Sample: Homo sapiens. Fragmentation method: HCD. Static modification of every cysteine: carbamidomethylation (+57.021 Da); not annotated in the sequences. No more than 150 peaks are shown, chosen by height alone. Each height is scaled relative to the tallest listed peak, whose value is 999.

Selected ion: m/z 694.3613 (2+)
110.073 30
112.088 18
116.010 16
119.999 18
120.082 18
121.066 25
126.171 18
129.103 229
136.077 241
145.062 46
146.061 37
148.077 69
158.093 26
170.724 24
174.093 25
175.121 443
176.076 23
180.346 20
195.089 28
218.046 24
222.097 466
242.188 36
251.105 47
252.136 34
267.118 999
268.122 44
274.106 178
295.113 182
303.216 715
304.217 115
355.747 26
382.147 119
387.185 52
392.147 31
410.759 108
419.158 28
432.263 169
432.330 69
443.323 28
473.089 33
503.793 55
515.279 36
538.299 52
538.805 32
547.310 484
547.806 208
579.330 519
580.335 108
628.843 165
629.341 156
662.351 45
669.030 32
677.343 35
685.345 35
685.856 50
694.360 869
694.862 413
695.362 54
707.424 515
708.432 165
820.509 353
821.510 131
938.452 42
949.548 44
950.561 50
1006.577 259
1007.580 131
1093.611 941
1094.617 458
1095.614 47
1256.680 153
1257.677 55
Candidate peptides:
1. MYSGELKFEKR (secure)
Theoretical neutral mass: 1386.6966 Da; Mass error: +8.3 ppm; Explained intensity: 86%; Bond coverage: 10 of 10
Assignments: 175.12 y(1) | 303.22 y(2) | 432.26 y(3) | 579.33 y(4) | 707.42 y(5) | 820.51 y(6) | 410.76 y(6)(2+) | 949.55 y(7) | 1006.58 y(8) | 503.79 y(8)(2+) | 1093.61 y(9) | 547.31 y(9)(2+) | 1256.68 y(10) | 628.84 y(10)(2+) | 295.11 b(2) | 382.15 b(3) | 158.09 y(1)-NH3 | 538.30 y(9)-H2O(2+) | 938.45 b(8)-H2O | 267.12 a(2) | 685.86 prec-NH3(2+) | 694.36 prec(2+) | 145.06 int. SG | 242.19 int. LK | 251.11 int. YS | 274.11 int. SGE | 112.09 R-NH3 immonium | 120.08 F immonium | 136.08 Y immonium | 268.12 a(2)+i | 304.22 y(2)+i | 538.81 y(9)-H2O(2+)+i | 547.81 y(9)(2+)+i | 580.34 y(4)+i | 629.34 y(10)(2+)+i | 694.86 prec(2+)+i | 695.36 prec(2+)+2i | 708.43 y(5)+i | 821.51 y(6)+i | 1007.58 y(8)+i | 1094.62 y(9)+i | 1095.61 y(9)+2i | 1257.68 y(10)+i